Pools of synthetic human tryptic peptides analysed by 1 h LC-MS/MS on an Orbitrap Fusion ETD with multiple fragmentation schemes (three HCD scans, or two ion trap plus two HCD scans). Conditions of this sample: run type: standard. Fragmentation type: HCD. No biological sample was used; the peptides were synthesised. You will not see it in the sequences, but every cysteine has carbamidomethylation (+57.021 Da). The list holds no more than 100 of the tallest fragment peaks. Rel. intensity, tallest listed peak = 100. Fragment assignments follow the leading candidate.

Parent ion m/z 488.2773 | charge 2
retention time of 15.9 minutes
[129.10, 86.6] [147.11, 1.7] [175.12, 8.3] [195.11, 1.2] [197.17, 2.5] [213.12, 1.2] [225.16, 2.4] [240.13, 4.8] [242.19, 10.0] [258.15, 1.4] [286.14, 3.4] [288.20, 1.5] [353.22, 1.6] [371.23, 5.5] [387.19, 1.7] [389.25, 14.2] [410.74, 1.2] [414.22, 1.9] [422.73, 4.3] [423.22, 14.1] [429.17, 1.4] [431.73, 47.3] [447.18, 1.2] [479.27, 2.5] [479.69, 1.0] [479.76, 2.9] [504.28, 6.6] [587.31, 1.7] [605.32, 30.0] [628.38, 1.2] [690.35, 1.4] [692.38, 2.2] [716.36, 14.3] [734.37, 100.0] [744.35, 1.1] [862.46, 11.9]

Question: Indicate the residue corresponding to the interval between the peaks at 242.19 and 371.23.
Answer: A gap of 129.04 fits glutamate (E), residue mass 129.04.

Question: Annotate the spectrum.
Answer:
ion	m/z
y1+	175.12
y2+	288.20
y3+	389.25
y4+	504.28
y5+	605.32
y6+	734.37
y7+	862.46
y7++	431.73
b2+	242.19
b3+	371.23
y6-H2O+	716.36
y7-H2O++	422.73
y7-NH3++	423.22
b2-NH3+	225.16
b3-H2O+	353.22
p-H2O++	479.27
p-NH3++	479.76
internal KE-H2O	240.13
internal KE	258.15

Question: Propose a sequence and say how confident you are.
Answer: IKETDTIR
Match probability: 99%

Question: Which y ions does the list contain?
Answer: y1, y2, y3, y4, y5, y6 and y7.

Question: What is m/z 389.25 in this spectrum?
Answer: At m/z 389.25 the ion is y3+, which denotes the last 3 residues (TIR), charge 1+.

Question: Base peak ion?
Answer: m/z 734.37 = y6+; the last 6 residues (ETDTIR), charge 1+.

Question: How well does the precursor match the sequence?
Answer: Taking 488.2771 as the calculated m/z, the error equals +0.4 ppm.